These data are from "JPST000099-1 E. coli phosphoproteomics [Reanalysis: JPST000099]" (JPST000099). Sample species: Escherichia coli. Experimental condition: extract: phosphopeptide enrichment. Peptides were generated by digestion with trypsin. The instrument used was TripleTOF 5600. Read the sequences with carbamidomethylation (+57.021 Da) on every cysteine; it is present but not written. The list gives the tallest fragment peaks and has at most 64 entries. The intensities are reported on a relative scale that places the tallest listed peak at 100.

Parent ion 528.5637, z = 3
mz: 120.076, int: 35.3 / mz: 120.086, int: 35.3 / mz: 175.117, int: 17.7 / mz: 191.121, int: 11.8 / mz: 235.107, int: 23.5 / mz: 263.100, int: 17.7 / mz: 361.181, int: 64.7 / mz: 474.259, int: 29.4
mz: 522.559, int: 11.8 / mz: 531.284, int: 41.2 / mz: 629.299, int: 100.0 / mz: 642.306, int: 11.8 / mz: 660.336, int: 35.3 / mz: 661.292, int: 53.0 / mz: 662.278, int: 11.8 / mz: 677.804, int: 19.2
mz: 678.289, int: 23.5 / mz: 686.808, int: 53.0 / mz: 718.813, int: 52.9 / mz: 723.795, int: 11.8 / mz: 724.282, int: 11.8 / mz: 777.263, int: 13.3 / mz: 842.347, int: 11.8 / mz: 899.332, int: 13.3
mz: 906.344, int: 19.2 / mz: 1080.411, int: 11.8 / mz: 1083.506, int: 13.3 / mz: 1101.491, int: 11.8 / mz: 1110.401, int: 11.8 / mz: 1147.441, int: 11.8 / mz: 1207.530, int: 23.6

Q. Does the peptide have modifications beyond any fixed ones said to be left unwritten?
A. Affirmative: oxidation on M4.

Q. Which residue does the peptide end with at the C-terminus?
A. Arginine, symbol R.

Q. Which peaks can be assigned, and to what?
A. 175.117 y1 +R | 361.181 y3 +AD | 474.259 y4 +L | 531.284 y5 +G | 660.336 y6 +E | 1207.530 y10 | 661.292 y11++ +N | 718.813 y12++ +D | 263.100 b2 +FD | 1110.401 b9 | 642.306 y6-H2O | 686.808 y12-CH4SO++ | 662.278 b5-H2O | 906.344 b7-H2O | 235.107 a2 | 522.559 prec-H2O+++

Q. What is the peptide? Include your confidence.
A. FDNM[Oxidation]REDEGLADR
Certainty: confident, 99%

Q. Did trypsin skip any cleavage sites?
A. Total missed: 1 (after R5).